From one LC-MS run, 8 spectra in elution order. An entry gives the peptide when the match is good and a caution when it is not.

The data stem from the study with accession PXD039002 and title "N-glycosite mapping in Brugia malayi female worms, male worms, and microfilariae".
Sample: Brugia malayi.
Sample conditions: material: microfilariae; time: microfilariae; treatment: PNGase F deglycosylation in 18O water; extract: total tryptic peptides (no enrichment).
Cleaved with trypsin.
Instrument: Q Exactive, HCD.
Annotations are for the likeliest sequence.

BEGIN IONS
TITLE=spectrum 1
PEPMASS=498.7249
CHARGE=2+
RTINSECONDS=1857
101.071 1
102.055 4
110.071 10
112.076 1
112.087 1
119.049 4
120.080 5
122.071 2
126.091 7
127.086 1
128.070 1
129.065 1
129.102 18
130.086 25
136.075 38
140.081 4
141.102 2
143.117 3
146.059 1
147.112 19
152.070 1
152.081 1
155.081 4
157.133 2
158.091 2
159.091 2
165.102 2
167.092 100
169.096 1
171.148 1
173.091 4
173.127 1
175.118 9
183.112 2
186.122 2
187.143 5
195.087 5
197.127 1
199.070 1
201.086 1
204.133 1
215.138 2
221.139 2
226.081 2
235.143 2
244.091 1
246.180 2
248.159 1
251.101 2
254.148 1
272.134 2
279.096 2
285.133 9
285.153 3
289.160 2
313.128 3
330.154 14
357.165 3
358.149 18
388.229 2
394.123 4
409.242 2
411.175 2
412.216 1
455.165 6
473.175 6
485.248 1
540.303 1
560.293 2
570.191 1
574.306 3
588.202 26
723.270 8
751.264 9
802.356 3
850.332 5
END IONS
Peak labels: 147.112 [y1], 246.180 [y2], 409.242 [y3], 802.356 [y6], 358.149 [b2], 473.175 [b3], 588.202 [b4], 751.264 [b5], 850.332 [b6], 129.102 [y1-H2O], 130.086 [y1-NH3], 455.165 [b3-H2O], 570.191 [b4-H2O], 167.092 [a1], 330.154 [a2], 723.270 [a5], 251.101 [internal YD-CO], 279.096 [internal YD], 394.123 [internal YDD], 110.071 [Imm-H], 136.075 [Imm-Y]
Peptide call: H[Carbamidomethyl]YDDYVK
Estimated confidence: medium
Runners-up: [Carbamidomethyl]-HYDDYVK, very low
Localization is not certain.

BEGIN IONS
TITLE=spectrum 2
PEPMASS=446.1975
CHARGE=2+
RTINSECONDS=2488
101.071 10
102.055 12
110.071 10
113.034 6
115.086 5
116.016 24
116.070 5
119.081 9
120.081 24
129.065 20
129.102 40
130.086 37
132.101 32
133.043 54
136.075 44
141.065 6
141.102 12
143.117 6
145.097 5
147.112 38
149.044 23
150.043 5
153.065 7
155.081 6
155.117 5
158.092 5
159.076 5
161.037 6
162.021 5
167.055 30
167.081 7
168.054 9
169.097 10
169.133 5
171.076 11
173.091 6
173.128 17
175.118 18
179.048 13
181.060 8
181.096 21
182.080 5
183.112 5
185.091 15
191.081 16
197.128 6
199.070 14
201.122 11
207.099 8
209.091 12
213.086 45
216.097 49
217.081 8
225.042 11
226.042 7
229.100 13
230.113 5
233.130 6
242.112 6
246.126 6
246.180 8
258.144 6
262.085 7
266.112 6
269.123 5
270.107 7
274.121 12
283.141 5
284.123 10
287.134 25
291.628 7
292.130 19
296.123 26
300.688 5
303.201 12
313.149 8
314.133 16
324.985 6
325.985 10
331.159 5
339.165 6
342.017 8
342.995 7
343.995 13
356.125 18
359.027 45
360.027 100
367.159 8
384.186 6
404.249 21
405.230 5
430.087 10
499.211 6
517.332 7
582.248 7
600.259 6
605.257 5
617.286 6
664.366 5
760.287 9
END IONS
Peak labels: 132.101 [y1], 292.130 [y2], 605.257 [y5], 216.097 [b2], 287.134 [b3], 384.186 [b4], 499.211 [b5], 600.259 [b6], 760.287 [b7], 274.121 [y2-H2O], 199.070 [b2-NH3], 269.123 [b3-H2O], 270.107 [b3-NH3], 367.159 [b4-NH3], 582.248 [b6-H2O], 133.043 [Imm-C(cam)]
Peptide call: TNAPDTC[Carbamidomethyl]I
Estimated confidence: medium

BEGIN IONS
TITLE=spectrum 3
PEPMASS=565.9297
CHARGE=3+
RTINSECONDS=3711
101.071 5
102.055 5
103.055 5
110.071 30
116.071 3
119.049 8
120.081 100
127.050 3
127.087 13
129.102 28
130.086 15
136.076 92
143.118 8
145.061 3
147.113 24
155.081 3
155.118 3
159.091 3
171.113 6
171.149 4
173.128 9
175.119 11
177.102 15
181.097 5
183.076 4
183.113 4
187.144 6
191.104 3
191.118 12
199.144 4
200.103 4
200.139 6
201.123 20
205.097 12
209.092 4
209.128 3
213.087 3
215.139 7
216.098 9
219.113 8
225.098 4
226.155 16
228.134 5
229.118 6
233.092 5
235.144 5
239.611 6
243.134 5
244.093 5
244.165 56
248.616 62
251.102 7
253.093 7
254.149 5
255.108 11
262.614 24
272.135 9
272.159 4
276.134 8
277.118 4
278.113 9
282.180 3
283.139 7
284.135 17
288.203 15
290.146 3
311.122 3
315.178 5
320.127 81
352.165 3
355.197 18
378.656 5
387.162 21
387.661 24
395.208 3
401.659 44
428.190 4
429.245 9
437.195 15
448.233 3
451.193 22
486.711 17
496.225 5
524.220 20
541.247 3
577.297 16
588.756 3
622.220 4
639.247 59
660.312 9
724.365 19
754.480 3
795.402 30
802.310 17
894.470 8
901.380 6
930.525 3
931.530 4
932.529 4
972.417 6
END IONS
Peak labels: 147.113 [y1], 244.165 [y2], 577.297 [y5], 724.365 [y6], 795.402 [y7], 894.470 [y8], 272.135 [b2], 387.162 [b3], 524.220 [b4], 262.614 [b4 2+], 639.247 [b5], 320.127 [b5 2+], 802.310 [b6], 401.659 [b6 2+], 901.380 [b7], 451.193 [b7 2+], 972.417 [b8], 486.711 [b8 2+], 588.756 [b10 2+], 129.102 [y1-H2O], 130.086 [y1-NH3], 226.155 [y2-H2O], 355.197 [y3-H2O], 255.108 [b2-NH3], 622.220 [b5-NH3], 311.122 [b5-H2O 2+], 496.225 [a4], 143.118 [internal VA-CO], 171.113 [internal VA], 177.102 [internal FG-CO], 191.118 [internal AF-CO], 205.097 [internal FG], 219.113 [internal AF], 225.098 [internal DH-CO], 253.093 [internal DH], 276.134 [internal AFG], 277.118 [internal FE], 352.165 [internal FGF], 102.055 [Imm-E], 110.071 [Imm-H], 120.081 [Imm-F], 136.076 [Imm-Y]
Peptide call: DRDHDYVAFGFEPK
Estimated confidence: high
Modified residues: none
Formula: C77H106N20O24
Monoisotopic mass: 1694.7689 Da
Error: -1.0 ppm
Intensity explained: 68%
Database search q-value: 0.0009

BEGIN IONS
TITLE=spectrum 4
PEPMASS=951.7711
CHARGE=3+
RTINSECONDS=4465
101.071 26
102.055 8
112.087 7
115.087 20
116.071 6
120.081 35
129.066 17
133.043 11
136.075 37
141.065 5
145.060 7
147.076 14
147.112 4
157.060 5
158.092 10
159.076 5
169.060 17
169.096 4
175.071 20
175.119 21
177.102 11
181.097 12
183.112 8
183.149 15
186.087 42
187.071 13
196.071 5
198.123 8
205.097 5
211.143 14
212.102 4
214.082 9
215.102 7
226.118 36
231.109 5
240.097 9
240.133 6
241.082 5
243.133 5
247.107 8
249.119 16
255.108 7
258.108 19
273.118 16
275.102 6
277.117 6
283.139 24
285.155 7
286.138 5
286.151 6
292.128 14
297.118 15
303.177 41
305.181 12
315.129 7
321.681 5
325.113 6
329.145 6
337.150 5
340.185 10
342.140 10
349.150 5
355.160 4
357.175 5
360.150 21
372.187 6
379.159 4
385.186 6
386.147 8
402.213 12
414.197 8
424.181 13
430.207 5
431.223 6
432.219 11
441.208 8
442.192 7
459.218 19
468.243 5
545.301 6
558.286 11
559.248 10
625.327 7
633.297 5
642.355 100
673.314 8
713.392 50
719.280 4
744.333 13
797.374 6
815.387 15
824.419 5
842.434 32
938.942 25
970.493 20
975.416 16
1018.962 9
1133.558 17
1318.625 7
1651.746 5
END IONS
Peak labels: 175.119 [y1], 303.177 [y2], 432.219 [y3], 545.301 [y4], 642.355 [y5], 321.681 [y5 2+], 713.392 [y6], 842.434 [y7], 970.493 [y8], 1133.558 [y9], 1318.625 [y11], 938.942 [y16 2+], 1018.962 [y17 2+], 175.071 [b2], 360.150 [b4], 459.218 [b5], 558.286 [b6], 673.314 [b7], 815.387 [b9], 975.416 [b10], 158.092 [y1-NH3], 286.151 [y2-NH3], 625.327 [y5-NH3], 824.419 [y7-H2O], 157.060 [b2-H2O], 214.082 [b3-H2O], 342.140 [b4-H2O], 441.208 [b5-H2O], 442.192 [b5-NH3], 797.374 [b9-H2O], 147.076 [a2], 431.223 [a5], 145.060 [internal SG], 159.076 [internal DA-CO], 169.096 [internal AP], 177.102 [internal GF-CO], 183.149 [internal PL-CO], 186.087 [internal GQ], 187.071 [internal DA], 198.123 [internal PQ-CO], 205.097 [internal GF], 211.143 [internal PL], 215.102 [internal VD], 226.118 [internal PQ], 240.097 [internal QE-H2O], 243.133 [internal LE], 255.108 [internal SGQ-H2O], 258.108 [internal QE], 273.118 [internal SGQ], 277.117 [internal FE], 283.139 [internal PQG], 285.155 [internal GQV], 286.138 [internal VDA], 292.128 [internal QY], 297.118 [internal EGQ-H2O], 315.129 [internal EGQ], 329.145 [internal QEA], 340.185 [internal PLE], 349.150 [internal GQY], 357.175 [internal VDAA], 372.187 [internal SGQV], 386.147 [internal C[Carbamidomethyl]PQ], 430.207 [internal PQGF], 468.243 [internal PLEQ], 559.248 [internal PQGFE], 101.071 [Imm-Q], 102.055 [Imm-E], 112.087 [Imm-R-NH3], 120.081 [Imm-F], 133.043 [Imm-C(cam)], 136.075 [Imm-Y]
Peptide call: SSGQVVDAAC[Carbamidomethyl]PQGFEGQYQEAPLEQR at M+2
Estimated confidence: high
Modified residues: carbamidomethylation on C10
Formula: C120H183N35O44S
Monoisotopic mass: 2850.2879 Da
Intensity explained: 81%
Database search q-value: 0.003

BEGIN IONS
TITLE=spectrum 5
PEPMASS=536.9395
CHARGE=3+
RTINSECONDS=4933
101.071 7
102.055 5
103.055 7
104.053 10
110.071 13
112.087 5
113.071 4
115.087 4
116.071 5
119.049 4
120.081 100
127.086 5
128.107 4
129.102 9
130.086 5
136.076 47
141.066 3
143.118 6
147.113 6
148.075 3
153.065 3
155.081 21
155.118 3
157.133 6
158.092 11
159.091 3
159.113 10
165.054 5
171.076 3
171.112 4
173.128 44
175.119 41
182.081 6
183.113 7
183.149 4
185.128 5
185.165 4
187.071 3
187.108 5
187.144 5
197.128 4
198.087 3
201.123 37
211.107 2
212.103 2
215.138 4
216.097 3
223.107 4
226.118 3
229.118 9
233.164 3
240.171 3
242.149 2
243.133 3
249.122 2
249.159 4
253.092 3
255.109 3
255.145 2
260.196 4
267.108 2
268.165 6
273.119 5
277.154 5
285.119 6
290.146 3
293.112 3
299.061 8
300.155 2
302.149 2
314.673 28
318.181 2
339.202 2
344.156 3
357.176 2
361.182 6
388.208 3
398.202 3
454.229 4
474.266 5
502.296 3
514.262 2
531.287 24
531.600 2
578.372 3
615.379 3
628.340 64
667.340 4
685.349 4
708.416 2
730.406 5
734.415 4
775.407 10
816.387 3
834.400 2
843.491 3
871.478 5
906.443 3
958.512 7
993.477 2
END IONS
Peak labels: 175.119 [y1], 290.146 [y2], 361.182 [y3], 474.266 [y4], 531.287 [y5], 628.340 [y6], 314.673 [y6 2+], 775.407 [y7], 388.208 [y7 2+], 906.443 [y8], 993.477 [y9], 201.123 [b2], 834.400 [b9], 158.092 [y1-NH3], 273.119 [y2-NH3], 344.156 [y3-NH3], 514.262 [y5-NH3], 183.113 [b2-H2O], 685.349 [b8-H2O], 816.387 [b9-H2O], 173.128 [a2], 127.086 [internal PG-CO], 143.118 [internal GI-CO], 155.081 [internal PG], 157.133 [internal IA-CO], 171.112 [internal GI], 185.128 [internal IA], 187.071 [internal AD], 198.087 [internal GGT-H2O], 216.097 [internal GGT], 242.149 [internal GIA], 268.165 [internal PGI], 300.155 [internal IAD], 302.149 [internal FPG], 339.202 [internal PGIA], 357.176 [internal GIAD], 454.229 [internal PGIAD], 104.053 [Imm-M], 112.087 [Imm-R-NH3], 120.081 [Imm-F]
Peptide call: TVLSGGTSMFPGIADR
Estimated confidence: high
Modified residues: none
Formula: C69H113N19O23S
Monoisotopic mass: 1607.7977 Da
Error: -0.7 ppm
Intensity explained: 62%
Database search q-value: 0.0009

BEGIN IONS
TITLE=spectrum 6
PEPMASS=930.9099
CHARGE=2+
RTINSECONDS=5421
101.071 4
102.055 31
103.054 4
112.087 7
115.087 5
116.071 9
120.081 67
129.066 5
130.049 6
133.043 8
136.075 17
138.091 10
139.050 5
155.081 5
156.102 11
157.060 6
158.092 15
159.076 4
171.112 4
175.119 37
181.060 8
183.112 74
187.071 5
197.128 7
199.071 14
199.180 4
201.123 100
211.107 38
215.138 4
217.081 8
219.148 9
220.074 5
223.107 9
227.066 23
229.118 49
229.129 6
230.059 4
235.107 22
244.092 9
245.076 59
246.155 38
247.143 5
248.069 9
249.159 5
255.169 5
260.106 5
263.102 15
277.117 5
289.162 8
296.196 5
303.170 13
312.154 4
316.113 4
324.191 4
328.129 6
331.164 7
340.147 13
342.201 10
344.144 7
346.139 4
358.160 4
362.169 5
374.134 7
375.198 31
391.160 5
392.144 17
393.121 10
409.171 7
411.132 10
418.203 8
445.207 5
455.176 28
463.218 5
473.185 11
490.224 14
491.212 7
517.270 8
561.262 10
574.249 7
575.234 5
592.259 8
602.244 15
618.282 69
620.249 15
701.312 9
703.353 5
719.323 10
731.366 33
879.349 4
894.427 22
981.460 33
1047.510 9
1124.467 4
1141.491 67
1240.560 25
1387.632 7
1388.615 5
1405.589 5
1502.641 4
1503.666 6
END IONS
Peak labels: 175.119 [y1], 246.155 [y2], 375.198 [y3], 490.224 [y4], 561.262 [y5], 618.282 [y6], 731.366 [y7], 894.427 [y8], 981.460 [y9], 1141.491 [y10], 1240.560 [y11], 1387.632 [y12], 1502.641 [y13], 229.118 [b2], 358.160 [b3], 473.185 [b4], 620.249 [b5], 719.323 [b6], 879.349 [b7], 158.092 [y1-NH3], 229.129 [y2-NH3], 1124.467 [y10-NH3], 211.107 [b2-H2O], 340.147 [b3-H2O], 455.176 [b4-H2O], 602.244 [b5-H2O], 701.312 [b6-H2O], 102.055 [a1], 201.123 [a2], 592.259 [a5], 101.071 [internal GA-CO], 129.066 [internal GA], 159.076 [internal AD-CO], 171.112 [internal LG], 187.071 [internal AD], 217.081 [internal ED-CO], 219.148 [internal FV-CO], 220.074 [internal C[Carbamidomethyl]S-CO], 227.066 [internal ED-H2O], 230.059 [internal C[Carbamidomethyl]S-H2O], 235.107 [internal DF-CO], 244.092 [internal GAD], 245.076 [internal ED], 247.143 [internal FV], 248.069 [internal C[Carbamidomethyl]S], 260.106 [internal VC[Carbamidomethyl]], 263.102 [internal DF], 316.113 [internal ADE], 344.144 [internal VED], 362.169 [internal DFV], 374.134 [internal EDF-H2O], 392.144 [internal EDF], 393.121 [internal C[Carbamidomethyl]SY-H2O], 411.132 [internal C[Carbamidomethyl]SY], 491.212 [internal VEDF], 112.087 [Imm-R-NH3], 120.081 [Imm-F], 133.043 [Imm-C(cam)], 136.075 [Imm-Y]
Peptide call: EVEDFVC[Carbamidomethyl]SYLGADEAR at M+1
Estimated confidence: high
Modified residues: carbamidomethylation on C7
Formula: C79H118N20O30S
Monoisotopic mass: 1858.8043 Da
Intensity explained: 77%
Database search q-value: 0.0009

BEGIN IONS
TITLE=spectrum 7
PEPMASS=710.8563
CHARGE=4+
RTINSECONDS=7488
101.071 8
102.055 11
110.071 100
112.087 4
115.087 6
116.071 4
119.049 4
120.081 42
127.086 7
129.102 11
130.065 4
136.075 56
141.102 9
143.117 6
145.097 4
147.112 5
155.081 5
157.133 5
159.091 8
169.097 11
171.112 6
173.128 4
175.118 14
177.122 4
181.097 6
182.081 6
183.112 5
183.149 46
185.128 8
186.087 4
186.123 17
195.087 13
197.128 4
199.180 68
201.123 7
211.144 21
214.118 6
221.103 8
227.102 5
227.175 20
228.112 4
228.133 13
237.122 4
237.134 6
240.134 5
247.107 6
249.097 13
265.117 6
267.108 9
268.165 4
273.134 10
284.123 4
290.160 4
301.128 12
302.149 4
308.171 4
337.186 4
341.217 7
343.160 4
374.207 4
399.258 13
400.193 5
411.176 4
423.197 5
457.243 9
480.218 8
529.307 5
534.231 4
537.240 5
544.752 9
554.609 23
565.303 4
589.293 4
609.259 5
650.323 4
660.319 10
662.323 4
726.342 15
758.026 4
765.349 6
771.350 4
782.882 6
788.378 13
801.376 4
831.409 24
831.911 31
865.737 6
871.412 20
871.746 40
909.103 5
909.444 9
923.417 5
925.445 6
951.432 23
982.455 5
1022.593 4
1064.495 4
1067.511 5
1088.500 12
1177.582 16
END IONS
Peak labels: 175.118 [y1], 302.149 [y4 2+], 660.319 [y5], 788.378 [y6], 951.432 [y7], 1088.500 [y8], 544.752 [y8 2+], 726.342 [y11 2+], 782.882 [y12 2+], 831.409 [y13 2+], 554.609 [y13 3+], 871.412 [y22 3+], 909.103 [y23 3+], 227.175 [b2], 341.217 [b3], 1177.582 [b11], 589.293 [b11 2+], 400.193 [y3-NH3], 771.350 [y6-NH3], 199.180 [a2], 143.117 [internal GL-CO], 171.112 [internal GL], 173.128 [internal TV-CO], 183.112 [internal TV-H2O], 183.149 [internal PI-CO], 186.087 [internal QG], 186.123 [internal NV-CO], 195.087 [internal HG], 201.123 [internal TV], 211.144 [internal PI], 214.118 [internal NV], 227.102 [internal EP], 228.133 [internal IN], 237.122 [internal YT-CO], 237.134 [internal VH], 247.107 [internal YT-H2O], 249.097 [internal EH-H2O], 265.117 [internal YT], 267.108 [internal EH], 273.134 [internal HY-CO], 284.123 [internal GEP], 301.128 [internal HY], 308.171 [internal HGL], 343.160 [internal NVE], 374.207 [internal PIY], 423.197 [internal VEHG], 480.218 [internal NVEH], 101.071 [Imm-Q], 102.055 [Imm-E], 110.071 [Imm-H], 112.087 [Imm-R-NH3], 136.075 [Imm-Y], 159.091 [Imm-W], 831.911 [y13 2+ M+1], 871.746 [y22 3+ M+1], 909.444 [y23 3+ M+1]
Peptide call: IINVEHGLDGEPIYTVHYQGWNQR at M+2
Estimated confidence: high
Modified residues: none
Formula: C128H188N36O38
Monoisotopic mass: 2837.3885 Da
Intensity explained: 74%
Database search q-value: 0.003

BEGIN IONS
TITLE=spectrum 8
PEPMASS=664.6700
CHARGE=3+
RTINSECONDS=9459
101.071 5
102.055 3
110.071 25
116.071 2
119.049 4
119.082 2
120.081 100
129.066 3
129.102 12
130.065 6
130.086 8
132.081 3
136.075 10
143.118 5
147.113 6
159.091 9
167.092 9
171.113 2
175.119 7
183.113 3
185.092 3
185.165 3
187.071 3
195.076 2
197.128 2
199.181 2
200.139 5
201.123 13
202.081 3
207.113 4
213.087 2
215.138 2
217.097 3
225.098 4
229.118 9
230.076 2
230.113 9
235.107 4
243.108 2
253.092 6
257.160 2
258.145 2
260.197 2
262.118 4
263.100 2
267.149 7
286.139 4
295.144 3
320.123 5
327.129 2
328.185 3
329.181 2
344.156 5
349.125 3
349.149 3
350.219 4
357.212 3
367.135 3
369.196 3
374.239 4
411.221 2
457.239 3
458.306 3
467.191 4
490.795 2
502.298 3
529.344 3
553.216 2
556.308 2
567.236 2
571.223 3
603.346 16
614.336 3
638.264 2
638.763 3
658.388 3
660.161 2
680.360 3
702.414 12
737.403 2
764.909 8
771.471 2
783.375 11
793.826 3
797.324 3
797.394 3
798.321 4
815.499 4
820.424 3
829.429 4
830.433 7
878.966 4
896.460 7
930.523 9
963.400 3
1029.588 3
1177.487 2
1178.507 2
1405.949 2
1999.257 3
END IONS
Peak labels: 147.113 [y1], 260.197 [y2], 374.239 [y3], 502.298 [y4], 603.346 [y5], 702.414 [y6], 815.499 [y7], 930.523 [y8], 1029.588 [y9], 820.424 [y14 2+], 295.144 [b2], 467.191 [b4], 129.102 [y1-H2O], 130.086 [y1-NH3], 357.212 [y3-NH3], 680.360 [y12-H2O 2+], 797.324 [b7-H2O], 267.149 [a2], 320.123 [internal FGD], 328.185 [internal VDL], 329.181 [internal VTQ], 344.156 [internal TQN], 349.149 [internal FNS], 457.239 [internal TQNI], 101.071 [Imm-Q], 120.081 [Imm-F], 798.321 [b7-H2O M+1]
Peptide call: FFGDFNSFVDLVTQNIK at M+1
Estimated confidence: high
Modified residues: none
Formula: C94H135N21O27
Monoisotopic mass: 1989.9836 Da
Intensity explained: 43%
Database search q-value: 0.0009